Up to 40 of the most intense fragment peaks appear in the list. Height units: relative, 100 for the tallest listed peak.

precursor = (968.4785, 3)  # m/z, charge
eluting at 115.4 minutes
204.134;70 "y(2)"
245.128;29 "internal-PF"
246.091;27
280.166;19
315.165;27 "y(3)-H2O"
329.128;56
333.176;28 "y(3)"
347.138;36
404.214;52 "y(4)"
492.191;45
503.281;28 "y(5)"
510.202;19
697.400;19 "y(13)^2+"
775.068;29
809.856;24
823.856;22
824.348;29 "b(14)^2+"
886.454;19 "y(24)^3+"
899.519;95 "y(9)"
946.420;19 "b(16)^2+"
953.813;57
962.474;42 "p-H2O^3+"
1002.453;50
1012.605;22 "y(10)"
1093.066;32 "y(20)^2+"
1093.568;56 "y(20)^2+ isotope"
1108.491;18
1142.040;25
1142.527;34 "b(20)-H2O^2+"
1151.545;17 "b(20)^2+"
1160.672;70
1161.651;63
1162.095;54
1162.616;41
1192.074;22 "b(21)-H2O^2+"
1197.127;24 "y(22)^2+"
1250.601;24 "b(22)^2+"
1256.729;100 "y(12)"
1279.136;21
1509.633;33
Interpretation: [+27.9949]-AM[+15.9949]TYAHNYLGQTDHPFLPVTVVAEGK (prob. 25%); or AM[+15.9949]T[+27.9949]YAHNYLGQTDHPFLPVTVVAEGK (prob. 5%); or none of these (prob. 70%)
The peaks do not settle the modification site.
Precursor neutral mass: 2902.414 Da

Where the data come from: organism=Nematostella vectensis. The proteins were cleaved with trypsin. The instrument in this experiment was Q Exactive; ions were fragmented by HCD.